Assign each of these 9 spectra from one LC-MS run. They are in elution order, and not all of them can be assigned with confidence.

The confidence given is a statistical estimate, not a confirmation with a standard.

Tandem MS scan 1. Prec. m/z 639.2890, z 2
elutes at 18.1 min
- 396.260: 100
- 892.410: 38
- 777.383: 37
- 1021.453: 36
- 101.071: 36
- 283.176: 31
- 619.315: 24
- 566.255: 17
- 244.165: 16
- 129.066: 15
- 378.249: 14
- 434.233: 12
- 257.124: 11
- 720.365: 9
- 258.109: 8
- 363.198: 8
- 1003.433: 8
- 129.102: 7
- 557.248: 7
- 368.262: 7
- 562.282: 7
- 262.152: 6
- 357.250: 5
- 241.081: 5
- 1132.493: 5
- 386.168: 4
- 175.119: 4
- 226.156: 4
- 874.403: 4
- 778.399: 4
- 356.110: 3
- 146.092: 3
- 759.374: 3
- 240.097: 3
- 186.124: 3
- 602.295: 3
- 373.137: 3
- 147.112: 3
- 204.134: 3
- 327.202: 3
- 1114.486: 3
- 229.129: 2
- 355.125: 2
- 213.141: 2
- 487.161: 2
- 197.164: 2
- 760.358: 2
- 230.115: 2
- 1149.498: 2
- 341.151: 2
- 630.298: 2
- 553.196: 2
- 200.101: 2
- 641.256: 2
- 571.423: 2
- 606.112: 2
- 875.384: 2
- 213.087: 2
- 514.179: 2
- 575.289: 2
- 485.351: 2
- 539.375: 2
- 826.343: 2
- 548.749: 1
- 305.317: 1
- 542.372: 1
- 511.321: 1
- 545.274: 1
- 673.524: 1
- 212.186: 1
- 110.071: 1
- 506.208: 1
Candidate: GAQEN(deam)GTGQATSR [99%]
Calculated mass: 1276.5644 Da; Matched intensity: 54%; Observed mass: 1276.563 Da
Marked peaks: y1 (175.119), y2 (262.152), y3 (363.198), y4 (434.233), y6 (619.315), y7 (720.365), y8 (777.383), y9 (892.410), y10 (1021.453), y11 (1149.498), b2 (129.066), b3 (257.124), b4 (386.168), y5-NH3 (545.274), y6-NH3 (602.295), y8-H2O (759.374), y8-NH3 (760.358), y9-H2O (874.403), y9-NH3 (875.384), y10-H2O (1003.433), y11-NH3 (1132.493), y11-H2O++ (566.255), b3-NH3 (240.097), b7-H2O (641.256), a2 (101.071), a3 (229.129), int(AQ) (200.101), int(QE-CO) (230.115), int(QE) (258.109), int(QEN(deam)-H2O) (355.125), int(QEN(deam)) (373.137)

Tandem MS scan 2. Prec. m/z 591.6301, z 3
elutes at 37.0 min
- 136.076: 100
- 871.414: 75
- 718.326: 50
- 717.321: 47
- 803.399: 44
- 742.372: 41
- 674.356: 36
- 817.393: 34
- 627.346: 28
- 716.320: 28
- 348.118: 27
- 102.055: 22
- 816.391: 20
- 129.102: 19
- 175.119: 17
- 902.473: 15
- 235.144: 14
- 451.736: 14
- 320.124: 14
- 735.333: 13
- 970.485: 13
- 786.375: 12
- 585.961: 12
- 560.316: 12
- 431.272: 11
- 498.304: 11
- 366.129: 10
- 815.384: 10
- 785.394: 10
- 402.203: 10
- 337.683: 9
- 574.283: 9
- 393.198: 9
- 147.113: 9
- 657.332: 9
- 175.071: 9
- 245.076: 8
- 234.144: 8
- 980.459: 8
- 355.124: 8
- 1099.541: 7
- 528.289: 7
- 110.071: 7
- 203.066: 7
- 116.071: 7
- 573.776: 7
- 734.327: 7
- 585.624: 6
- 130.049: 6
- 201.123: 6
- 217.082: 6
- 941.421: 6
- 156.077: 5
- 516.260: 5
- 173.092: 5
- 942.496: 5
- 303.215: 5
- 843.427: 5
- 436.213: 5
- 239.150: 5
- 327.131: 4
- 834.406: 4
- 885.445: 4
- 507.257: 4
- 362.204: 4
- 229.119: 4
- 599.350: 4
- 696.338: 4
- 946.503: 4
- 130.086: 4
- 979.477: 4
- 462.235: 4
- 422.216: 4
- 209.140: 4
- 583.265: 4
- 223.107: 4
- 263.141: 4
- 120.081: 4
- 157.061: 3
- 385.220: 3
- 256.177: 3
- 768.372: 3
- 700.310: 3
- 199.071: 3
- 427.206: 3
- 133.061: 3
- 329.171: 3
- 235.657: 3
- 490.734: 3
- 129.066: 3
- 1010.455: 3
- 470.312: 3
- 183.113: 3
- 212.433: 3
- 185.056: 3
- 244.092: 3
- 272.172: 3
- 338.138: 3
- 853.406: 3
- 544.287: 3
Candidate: VRELEN(deam)EVENEQKR [99%]
Calculated mass: 1771.8701 Da; Matched intensity: 48%; Observed mass: 1771.868 Da
Marked peaks: y1 (175.119), y2 (303.215), y3 (431.272), y4 (560.316), y5 (674.356), y5++ (337.683), y6 (803.399), y6++ (402.203), y7 (902.473), y7++ (451.736), y8++ (516.260), y9++ (573.776), b2 (256.177), b3 (385.220), b4 (498.304), b5 (627.346), b6 (742.372), b7 (871.414), b7++ (436.213), b8 (970.485), b9 (1099.541), y5-NH3 (657.332), y5-NH3++ (329.171), y6-H2O (785.394), y6-NH3 (786.375), y6-H2O++ (393.198), y7-NH3 (885.445), y8-H2O++ (507.257), b2-NH3 (239.150), b2-NH3++ (120.081), b7-H2O (853.406), b7-H2O++ (427.206), a4 (470.312), a5 (599.350), a7 (843.427), a8 (942.496), parent-H2O+++ (585.624), parent-NH3+++ (585.961), int(EV-CO) (201.123), int(EN(deam)-CO) (217.082), int(EV) (229.119), int(EN) (244.092), int(EN(deam)) (245.076), imm E (102.055), y9++ M+1 (574.283)

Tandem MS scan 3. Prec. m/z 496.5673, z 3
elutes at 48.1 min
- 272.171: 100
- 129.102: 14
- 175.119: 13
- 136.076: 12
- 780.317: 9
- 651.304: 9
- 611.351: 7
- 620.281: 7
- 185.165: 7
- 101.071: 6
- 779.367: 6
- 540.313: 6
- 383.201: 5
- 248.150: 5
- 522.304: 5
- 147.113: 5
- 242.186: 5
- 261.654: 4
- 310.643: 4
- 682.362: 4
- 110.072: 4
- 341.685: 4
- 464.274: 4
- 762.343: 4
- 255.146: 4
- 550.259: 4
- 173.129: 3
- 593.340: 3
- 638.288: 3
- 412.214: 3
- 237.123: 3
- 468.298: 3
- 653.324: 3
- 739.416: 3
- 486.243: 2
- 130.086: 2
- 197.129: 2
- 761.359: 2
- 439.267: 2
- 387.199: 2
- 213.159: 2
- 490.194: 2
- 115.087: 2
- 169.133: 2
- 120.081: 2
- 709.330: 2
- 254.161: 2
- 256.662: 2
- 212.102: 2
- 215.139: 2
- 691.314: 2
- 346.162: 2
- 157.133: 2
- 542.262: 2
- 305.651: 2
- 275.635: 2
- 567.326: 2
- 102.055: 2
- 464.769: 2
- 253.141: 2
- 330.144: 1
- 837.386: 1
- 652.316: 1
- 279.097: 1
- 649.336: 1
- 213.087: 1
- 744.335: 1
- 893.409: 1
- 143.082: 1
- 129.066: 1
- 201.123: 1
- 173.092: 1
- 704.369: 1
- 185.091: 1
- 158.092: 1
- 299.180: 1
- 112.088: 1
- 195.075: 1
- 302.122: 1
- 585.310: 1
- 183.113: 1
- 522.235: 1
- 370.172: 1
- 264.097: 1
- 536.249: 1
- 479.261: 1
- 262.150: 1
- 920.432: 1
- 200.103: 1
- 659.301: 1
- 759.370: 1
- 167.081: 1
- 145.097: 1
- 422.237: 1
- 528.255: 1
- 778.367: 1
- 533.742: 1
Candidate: KIS(ph)QTAQTYDPR [95%]
Calculated mass: 1486.6817 Da; Matched intensity: 59%; Observed mass: 1486.680 Da
Marked peaks: y1 (175.119), y2 (272.171), y3 (387.199), y4 (550.259), y4++ (275.635), y5 (651.304), y6 (779.367), b2 (242.186), b5 (638.288), b6 (709.330), b7 (837.386), y1-NH3 (158.092), y2-H2O (254.161), y2-NH3 (255.146), y3-NH3 (370.172), y6-H2O (761.359), y6-NH3 (762.343), b4-H3PO4 (439.267), b5-H3PO4 (540.313), b5-H2O (620.281), b5-H2O++ (310.643), b6-H3PO4 (611.351), b6-H2O (691.314), b6-H2O++ (346.162), b7-H3PO4 (739.416), b8-H2O (920.432), int(TA-CO) (145.097), int(TA) (173.092), int(DP-CO) (185.091), int(AQ) (200.103), int(DP) (213.087), int(YD) (279.097), imm Q (101.071), imm R-NH3 (112.088), imm Y (136.076)

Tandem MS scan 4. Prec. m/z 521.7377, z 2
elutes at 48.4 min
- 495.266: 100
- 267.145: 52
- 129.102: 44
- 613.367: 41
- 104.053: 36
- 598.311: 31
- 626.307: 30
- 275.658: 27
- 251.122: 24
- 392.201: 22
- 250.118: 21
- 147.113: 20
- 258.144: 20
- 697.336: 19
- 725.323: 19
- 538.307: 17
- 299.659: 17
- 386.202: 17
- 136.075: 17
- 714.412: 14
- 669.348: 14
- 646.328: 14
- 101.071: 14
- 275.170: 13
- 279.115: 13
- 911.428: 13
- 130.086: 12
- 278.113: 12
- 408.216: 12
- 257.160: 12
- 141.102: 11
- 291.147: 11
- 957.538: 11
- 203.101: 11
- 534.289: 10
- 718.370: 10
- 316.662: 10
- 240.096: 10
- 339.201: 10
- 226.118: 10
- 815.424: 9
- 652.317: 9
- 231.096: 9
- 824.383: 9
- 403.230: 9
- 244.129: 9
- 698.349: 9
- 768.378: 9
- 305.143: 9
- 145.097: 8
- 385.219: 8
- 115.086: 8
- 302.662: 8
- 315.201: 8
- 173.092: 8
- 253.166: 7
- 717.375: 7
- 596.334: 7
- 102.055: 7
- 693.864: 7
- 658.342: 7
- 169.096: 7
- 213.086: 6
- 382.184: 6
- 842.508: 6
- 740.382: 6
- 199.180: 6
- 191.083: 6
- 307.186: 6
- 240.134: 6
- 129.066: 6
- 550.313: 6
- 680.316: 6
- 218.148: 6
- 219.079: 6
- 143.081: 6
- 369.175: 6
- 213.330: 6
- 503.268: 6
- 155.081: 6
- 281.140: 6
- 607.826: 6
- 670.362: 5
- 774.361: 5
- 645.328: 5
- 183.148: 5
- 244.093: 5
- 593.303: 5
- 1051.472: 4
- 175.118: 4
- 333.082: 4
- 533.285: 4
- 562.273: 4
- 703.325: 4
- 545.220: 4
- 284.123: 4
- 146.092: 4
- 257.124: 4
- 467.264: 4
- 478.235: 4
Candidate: MSVYC(cam)SPAK [90%]
Calculated mass: 1041.4623 Da; Matched intensity: 17%; Observed mass: 1041.461 Da
Marked peaks: y1 (147.113), y2 (218.148), y3 (315.201), y5 (562.273), y6 (725.323), y7 (824.383), y8 (911.428), b2 (219.079), y1-H2O (129.102), y1-NH3 (130.086), a2 (191.083), imm M (104.053), imm Y (136.075)

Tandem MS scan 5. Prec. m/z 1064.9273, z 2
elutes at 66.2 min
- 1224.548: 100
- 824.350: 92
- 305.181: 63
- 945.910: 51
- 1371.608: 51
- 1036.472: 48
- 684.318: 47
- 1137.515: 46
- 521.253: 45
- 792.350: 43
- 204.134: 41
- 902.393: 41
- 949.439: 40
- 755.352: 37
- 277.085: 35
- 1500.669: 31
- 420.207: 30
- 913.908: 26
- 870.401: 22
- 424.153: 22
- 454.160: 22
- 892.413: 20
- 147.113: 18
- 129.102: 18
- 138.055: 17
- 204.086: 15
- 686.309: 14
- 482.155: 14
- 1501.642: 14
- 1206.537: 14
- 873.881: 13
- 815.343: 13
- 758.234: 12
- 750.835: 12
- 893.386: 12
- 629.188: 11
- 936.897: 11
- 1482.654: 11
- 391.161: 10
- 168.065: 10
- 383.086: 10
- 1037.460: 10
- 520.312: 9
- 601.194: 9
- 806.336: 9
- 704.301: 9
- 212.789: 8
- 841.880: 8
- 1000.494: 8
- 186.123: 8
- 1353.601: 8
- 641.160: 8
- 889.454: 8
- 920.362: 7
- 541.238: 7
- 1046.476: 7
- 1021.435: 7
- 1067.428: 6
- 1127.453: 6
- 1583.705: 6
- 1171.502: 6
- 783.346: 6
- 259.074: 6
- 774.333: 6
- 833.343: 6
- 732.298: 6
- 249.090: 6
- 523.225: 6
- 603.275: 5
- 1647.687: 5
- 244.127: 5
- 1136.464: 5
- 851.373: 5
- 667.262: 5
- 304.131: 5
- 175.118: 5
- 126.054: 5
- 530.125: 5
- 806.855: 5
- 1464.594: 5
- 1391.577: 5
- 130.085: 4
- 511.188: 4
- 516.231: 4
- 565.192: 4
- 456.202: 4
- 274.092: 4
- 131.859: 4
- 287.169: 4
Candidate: SC(triox)SGVM(ox)EFSTSGHAYTDTGK [90%]
Calculated mass: 2127.8361 Da; Matched intensity: 82%; Observed mass: 2127.840 Da
Marked peaks: y1 (147.113), y2 (204.134), y3 (305.181), y4 (420.207), y5 (521.253), y6 (684.318), y7 (755.352), y8 (892.413), y9 (949.439), y10 (1036.472), y11 (1137.515), y12 (1224.548), y13 (1371.608), y13++ (686.309), y14 (1500.669), y14++ (750.835), y15 (1647.687), y15++ (824.350), y16++ (873.881), y17++ (902.393), y18++ (945.910), b4 (383.086), b5 (482.155), b6 (629.188), b7 (758.234), y1-H2O (129.102), y1-NH3 (130.085), y2-H2O (186.123), y3-H2O (287.169), y12-H2O (1206.537), y13-H2O (1353.601), y14-H2O (1482.654), y15-CH4SO++ (792.350), y15-H2O++ (815.343), y16-CH4SO++ (841.880), y17-CH4SO++ (870.401), y17-H2O++ (893.386), y18-CH4SO++ (913.908), y18-H2O++ (936.897), b6-CH4SO (565.192), a5 (454.160), a6 (601.194), int(SGV) (244.127), int(M(ox)E-CO) (249.090), int(M(ox)E-H2O) (259.074), int(M(ox)E) (277.085), int(GVM(ox)) (304.131), int(SGVM(ox)) (391.161), int(M(ox)EF) (424.153), int(M(ox)EFS) (511.188)

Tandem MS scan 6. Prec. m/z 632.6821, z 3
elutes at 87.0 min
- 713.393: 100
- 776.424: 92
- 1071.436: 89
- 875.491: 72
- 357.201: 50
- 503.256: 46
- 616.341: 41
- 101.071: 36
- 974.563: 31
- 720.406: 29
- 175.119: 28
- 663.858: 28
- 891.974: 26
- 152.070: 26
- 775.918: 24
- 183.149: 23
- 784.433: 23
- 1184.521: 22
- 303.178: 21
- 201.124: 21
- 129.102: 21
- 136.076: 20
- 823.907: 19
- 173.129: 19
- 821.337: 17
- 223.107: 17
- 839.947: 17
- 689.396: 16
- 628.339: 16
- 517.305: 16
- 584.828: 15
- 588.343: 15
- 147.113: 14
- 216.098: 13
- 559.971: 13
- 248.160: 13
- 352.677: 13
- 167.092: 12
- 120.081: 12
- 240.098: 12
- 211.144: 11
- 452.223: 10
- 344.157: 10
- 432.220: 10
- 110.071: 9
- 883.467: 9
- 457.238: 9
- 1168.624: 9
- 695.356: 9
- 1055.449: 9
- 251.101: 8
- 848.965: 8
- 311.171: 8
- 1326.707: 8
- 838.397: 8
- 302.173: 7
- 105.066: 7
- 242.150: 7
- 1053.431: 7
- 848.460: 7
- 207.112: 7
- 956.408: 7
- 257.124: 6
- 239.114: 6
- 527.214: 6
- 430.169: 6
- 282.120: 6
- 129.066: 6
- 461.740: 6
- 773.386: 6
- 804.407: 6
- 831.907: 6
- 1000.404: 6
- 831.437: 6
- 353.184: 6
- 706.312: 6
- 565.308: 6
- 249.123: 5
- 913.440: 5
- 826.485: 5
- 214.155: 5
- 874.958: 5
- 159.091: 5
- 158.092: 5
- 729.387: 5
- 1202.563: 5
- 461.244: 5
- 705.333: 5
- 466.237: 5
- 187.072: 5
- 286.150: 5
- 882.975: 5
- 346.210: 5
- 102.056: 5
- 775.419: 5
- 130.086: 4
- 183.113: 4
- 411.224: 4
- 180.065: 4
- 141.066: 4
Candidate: LSQQIASH(cam)VVSTATQLR [85%]
Calculated mass: 1895.0225 Da; Matched intensity: 42%; Observed mass: 1895.024 Da
Marked peaks: y1 (175.119), y4 (517.305), y5 (588.343), y6 (689.396), y7 (776.424), y8 (875.491), y9 (974.563), y10 (1168.624), y10++ (584.828), y11++ (628.339), y12 (1326.707), y12++ (663.858), y13++ (720.406), y14++ (784.433), y15++ (848.460), y16++ (891.974), b2 (201.124), b4 (457.238), b8++ (461.740), y1-NH3 (158.092), y14-H2O++ (775.419), y14-NH3++ (775.918), y15-NH3++ (839.947), y16-H2O++ (882.975), y16-NH3++ (883.467), b2-H2O (183.113), b3-H2O (311.171), a2 (173.129), int(SQQ) (344.157), int(ASH(cam)V) (452.223), int(IASH(cam)) (466.237), imm Q (101.071), imm H (110.071), y15++ M+1 (848.965)

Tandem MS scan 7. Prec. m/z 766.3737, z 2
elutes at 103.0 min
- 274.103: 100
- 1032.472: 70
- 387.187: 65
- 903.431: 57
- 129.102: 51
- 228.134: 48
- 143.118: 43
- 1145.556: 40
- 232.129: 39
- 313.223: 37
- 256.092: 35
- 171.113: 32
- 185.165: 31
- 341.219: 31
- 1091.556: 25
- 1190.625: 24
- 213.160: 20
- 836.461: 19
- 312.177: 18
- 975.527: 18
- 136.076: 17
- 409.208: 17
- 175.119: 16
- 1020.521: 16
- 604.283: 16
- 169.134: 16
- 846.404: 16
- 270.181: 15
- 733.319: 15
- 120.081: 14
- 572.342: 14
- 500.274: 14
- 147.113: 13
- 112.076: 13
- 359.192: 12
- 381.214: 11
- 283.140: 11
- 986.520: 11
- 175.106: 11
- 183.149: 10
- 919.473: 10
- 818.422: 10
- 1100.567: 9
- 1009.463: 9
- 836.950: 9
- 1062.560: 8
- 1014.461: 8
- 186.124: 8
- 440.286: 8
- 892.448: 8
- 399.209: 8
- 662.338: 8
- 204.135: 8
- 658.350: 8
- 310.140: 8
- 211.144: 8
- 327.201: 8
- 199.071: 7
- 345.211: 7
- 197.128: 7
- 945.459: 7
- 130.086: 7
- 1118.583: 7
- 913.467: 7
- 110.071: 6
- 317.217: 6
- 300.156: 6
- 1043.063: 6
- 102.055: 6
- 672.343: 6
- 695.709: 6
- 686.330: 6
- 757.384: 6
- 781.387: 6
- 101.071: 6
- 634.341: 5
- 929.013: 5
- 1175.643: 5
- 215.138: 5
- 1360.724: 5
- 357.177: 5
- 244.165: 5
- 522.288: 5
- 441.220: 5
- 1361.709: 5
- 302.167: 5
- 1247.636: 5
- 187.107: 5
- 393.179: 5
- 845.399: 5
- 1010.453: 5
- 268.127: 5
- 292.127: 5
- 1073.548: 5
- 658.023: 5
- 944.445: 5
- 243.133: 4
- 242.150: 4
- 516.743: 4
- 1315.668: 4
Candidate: (fo)-STGLIEGLEYEHR [85%]
Calculated mass: 1530.7314 Da; Matched intensity: 37%; Observed mass: 1530.733 Da
Marked peaks: y1 (175.119), y2 (312.177), y3 (441.220), y4 (604.283), y5 (733.319), y6 (846.404), y7 (903.431), y8 (1032.472), y8++ (516.743), y9 (1145.556), y11 (1315.668), b3 (274.103), b4 (387.187), b5 (500.274), b7 (686.330), y8-H2O (1014.461), b2-H2O (199.071), b3-H2O (256.092), a4 (359.192), int(IEG) (300.156), imm E (102.055), imm H (110.071), imm Y (136.076)

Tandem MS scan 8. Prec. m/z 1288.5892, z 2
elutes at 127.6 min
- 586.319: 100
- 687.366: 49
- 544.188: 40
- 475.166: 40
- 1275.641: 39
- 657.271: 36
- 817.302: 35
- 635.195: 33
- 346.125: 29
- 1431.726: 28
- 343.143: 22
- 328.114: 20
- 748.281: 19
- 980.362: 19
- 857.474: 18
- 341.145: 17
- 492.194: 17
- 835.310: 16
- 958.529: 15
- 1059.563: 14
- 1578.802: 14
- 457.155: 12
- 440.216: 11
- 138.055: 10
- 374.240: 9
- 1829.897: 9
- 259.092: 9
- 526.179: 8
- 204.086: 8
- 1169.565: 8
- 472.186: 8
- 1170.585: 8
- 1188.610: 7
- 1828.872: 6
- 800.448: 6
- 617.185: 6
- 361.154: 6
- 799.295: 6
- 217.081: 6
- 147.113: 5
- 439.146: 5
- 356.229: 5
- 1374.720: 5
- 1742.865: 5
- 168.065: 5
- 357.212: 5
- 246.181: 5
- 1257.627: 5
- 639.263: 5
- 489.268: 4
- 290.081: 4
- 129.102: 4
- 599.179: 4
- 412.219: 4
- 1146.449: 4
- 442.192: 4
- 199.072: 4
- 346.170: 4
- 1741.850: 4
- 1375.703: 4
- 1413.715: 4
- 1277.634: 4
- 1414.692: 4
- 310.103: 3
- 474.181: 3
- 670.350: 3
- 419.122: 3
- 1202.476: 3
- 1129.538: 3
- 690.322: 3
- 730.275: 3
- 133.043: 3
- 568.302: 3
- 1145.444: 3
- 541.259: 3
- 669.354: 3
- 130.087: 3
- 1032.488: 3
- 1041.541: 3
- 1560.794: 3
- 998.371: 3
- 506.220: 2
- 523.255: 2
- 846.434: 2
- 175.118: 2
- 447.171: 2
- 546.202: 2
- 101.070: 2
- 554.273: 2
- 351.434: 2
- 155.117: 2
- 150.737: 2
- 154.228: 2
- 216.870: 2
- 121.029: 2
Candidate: (fo)-STEEC(cam)LSYFGVSETTGLTPDQVK [80%]
Observed mass: 2575.164 Da
Marked peaks: y1 (147.113), y2 (246.181), y3 (374.240), y4 (489.268), y5 (586.319), y6 (687.366), y7 (800.448), y8 (857.474), y9 (958.529), y10 (1059.563), y11 (1188.610), y12 (1275.641), y13 (1374.720), y14 (1431.726), y15 (1578.802), y16 (1741.850), y17 (1828.872), b2 (217.081), b3 (346.125), b4 (475.166), b5 (635.195), b6 (748.281), b7 (835.310), b8 (998.371), b9 (1145.444), b10 (1202.476), y1-H2O (129.102), y1-NH3 (130.087), y3-H2O (356.229), y3-NH3 (357.212), y5-H2O (568.302), y6-H2O (669.354), y10-H2O (1041.541), y11-H2O (1170.585), y12-H2O (1257.627), y14-H2O (1413.715), y14-NH3 (1414.692), y15-H2O (1560.794), b2-H2O (199.072), b3-H2O (328.114), b4-H2O (457.155), b5-H2O (617.185), b6-H2O (730.275), b7-H2O (817.302), b8-H2O (980.362), a4 (447.171), int(EE) (259.092), int(EC(cam)) (290.081), int(PDQ) (341.145), int(C(cam)LS-H2O) (343.143), int(C(cam)LS) (361.154), int(EEC(cam)) (419.122), int(PDQV) (440.216), int(TPDQ) (442.192), imm Q (101.070), imm C(cam) (133.043), b9 M+1 (1146.449), y16 M+1 (1742.865)

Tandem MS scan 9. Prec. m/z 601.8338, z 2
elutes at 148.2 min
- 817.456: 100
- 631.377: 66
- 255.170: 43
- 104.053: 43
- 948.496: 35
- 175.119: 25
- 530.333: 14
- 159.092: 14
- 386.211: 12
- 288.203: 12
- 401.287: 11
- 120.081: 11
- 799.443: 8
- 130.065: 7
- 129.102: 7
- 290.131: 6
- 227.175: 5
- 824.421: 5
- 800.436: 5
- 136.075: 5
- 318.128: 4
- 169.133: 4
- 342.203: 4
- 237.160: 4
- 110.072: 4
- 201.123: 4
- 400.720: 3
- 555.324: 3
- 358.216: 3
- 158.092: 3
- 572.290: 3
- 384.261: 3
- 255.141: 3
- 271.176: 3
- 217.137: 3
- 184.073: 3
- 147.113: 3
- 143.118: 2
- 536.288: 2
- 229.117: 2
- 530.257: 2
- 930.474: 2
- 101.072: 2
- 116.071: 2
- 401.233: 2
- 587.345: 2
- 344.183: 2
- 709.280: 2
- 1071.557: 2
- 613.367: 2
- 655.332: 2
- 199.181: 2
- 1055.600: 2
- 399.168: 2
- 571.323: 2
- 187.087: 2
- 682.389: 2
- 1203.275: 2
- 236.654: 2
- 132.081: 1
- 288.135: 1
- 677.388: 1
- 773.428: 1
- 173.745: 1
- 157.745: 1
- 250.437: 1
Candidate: (fo)-ILMWTELIR [85%]
Calculated mass: 1201.6529 Da; Matched intensity: 80%; Observed mass: 1201.653 Da
Marked peaks: y1 (175.119), y2 (288.203), y3 (401.287), y4 (530.333), y5 (631.377), y6 (817.456), y7 (948.496), b2 (255.170), b3 (386.211), b4 (572.290), y1-NH3 (158.092), y2-NH3 (271.176), y3-NH3 (384.261), y5-H2O (613.367), y6-H2O (799.443), y6-NH3 (800.436), y6-NH3++ (400.720), b2-H2O (237.160), b5-H2O (655.332), a2 (227.175), a3 (358.216), int(WT) (288.135), int(MW-CO) (290.131), int(MW) (318.128), int(TEL) (344.183), int(WTEL) (530.257), imm M (104.053), imm W (159.092)

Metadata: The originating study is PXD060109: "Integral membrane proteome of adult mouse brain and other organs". Material from Mus musculus was analysed. Experimental condition: genotype: wild type; material: skeletal muscle; extract: integral membrane fraction (carbonate-extracted); time: adult. Proteolysis was carried out with trypsin.